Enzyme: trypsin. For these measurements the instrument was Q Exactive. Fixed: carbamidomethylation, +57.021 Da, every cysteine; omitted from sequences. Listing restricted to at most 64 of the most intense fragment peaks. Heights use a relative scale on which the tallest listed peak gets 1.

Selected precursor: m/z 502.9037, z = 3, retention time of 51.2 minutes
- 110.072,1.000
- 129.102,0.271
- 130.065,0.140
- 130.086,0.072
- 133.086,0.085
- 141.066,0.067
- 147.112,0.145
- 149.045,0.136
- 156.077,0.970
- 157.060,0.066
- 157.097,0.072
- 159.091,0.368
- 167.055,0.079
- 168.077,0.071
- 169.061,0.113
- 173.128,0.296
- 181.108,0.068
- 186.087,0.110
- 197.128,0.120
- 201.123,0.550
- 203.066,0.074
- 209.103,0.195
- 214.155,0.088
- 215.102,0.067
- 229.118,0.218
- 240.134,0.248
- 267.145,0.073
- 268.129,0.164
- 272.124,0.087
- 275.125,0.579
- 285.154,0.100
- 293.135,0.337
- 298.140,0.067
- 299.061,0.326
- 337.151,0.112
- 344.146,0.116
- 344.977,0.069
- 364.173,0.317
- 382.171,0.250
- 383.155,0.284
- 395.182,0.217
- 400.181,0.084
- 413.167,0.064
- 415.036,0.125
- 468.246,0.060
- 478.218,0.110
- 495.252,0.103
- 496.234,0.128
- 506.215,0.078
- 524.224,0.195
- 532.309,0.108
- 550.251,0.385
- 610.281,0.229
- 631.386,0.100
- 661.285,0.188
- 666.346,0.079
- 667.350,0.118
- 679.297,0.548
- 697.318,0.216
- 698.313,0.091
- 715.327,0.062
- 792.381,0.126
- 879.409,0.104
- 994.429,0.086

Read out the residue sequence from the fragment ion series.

Precursor: m/z 502.9037; charge: 3+; neutral mass: 1505.689 Da.

y ions, from the C-terminus, starting at water plus a proton (19.018):
y1 156.077: +137.059 = H
y2 293.135: +137.058 = H
y3 364.173: +71.038 = A
y4 550.251: +186.078 = W
y5 679.297: +129.046 = E
y6 792.381: +113.084 = L/I
y7 879.409: +87.028 = S
y8 994.429: +115.020 = perhaps D
Last y -> MH+ (whole peptide): 512.27 = an unassigned stretch

b series from the N-terminal end, starting value H+ (1.007):
b2 186.087: +185.080 = perhaps A + N, or G + Q (order unknown)
b3 285.154: +99.067 = V
b4 400.181: +115.027 = D
b 715.327: +315.146 = an unassigned stretch

Given the precursor mass, the b ion at 400.181 and the y ion at 994.429 break bonds that are 113.09 apart: L/I

These steps get as far as {185.080}VDL{115.020}SLEWAHH, leaving the gaps open. I and L are not distinguished.

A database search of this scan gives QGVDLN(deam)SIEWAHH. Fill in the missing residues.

185.080: QG, 185.080 by calculation
115.020: N(deam), 115.027 by calculation
Total: 1505.690 Da calculated, 1505.689 Da from the precursor.

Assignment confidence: 98%
Interpreted peaks: {"y1": 156.077, "y2": 293.135, "y3": 364.173, "y4": 550.251, "y5": 679.297, "y6": 792.381, "y7": 879.409, "y8": 994.429, "b2": 186.087, "b3": 285.154, "b4": 400.181, "b7": 715.327, "y2-H2O": 275.125, "y5-H2O": 661.285, "b2-H2O": 168.077, "b2-NH3": 169.061, "b3-H2O": 267.145, "b3-NH3": 268.129, "b4-H2O": 382.171, "b4-NH3": 383.155, "b5-H2O": 495.252, "b5-NH3": 496.234, "b6-H2O": 610.281, "b7-H2O": 697.318, "int(GV-CO)": 129.102, "int(GV)": 157.097, "int(SI-CO)": 173.128, "int(AH-CO)": 181.108, "int(SI)": 201.123, "int(N(deam)S)": 203.066, "int(AH)": 209.103, "int(VD)": 215.102, "int(DL)": 229.118, "int(GVD)": 272.124, "int(DLN(deam))": 344.146, "int(WAH)": 395.182, "int(EWAH)": 524.224, "imm(H)": 110.072, "imm(W)": 159.091}